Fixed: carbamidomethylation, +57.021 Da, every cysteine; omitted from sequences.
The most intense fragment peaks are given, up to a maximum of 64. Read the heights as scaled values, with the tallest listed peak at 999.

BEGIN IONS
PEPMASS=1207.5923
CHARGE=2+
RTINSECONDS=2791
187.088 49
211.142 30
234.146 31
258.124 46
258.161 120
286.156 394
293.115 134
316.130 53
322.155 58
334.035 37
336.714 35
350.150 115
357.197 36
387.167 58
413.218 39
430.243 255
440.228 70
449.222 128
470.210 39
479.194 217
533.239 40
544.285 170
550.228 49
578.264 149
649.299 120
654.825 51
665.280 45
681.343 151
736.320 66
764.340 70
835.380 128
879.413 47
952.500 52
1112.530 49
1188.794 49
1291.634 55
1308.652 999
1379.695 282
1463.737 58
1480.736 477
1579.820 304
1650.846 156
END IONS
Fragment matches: y(4) 430.24; y(5) +N 544.29; y(6) +H 681.34; y(9) +SAI 952.50; y(10) +C 1112.53; y(12) +PV 1308.65; y(12) 2+ 654.83; y(13) +A 1379.70; y(14) +T 1480.74; y(15) +V 1579.82; y(16) +A 1650.85; b(2) +VW 286.16; b(3) +Y 449.22; b(4) +E 578.26; b(5) +W 764.34; b(6) +A 835.38; y(4)-NH3 413.22; y(12)-NH3 1291.63; a(2) 258.16; internal WA 258.12; internal YE 293.12; internal EW 316.13; internal WY-CO 322.16; internal WY 350.15; internal WAV 357.20; internal EWA 387.17; internal WYE 479.19; internal YEWA 550.23
Candidates, best first:
#1 VWYEWAVTAPVCSAIHNPTGR, 0.99
Calculated mass: 2413.1637 Da | Matched intensity: 87% | Backbone bonds with an ion: 13 of 20 | From protein: Protein arginine N-methyltransferase 5 (PRMT5, O14744) | Position in protein: 611-631 | Precursor neutral mass: 2413.170 Da | Residues the ladder does not order: V1-W2, P10-V11, S13-I15, P18-R21

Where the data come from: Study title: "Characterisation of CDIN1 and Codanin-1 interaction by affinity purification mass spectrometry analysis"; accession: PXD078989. The sample under study is from Homo sapiens. Recorded for this sample: strain: HUDEP-2. Enzyme used for proteolysis: trypsin. Instrument: Q Exactive (fragmentation by HCD).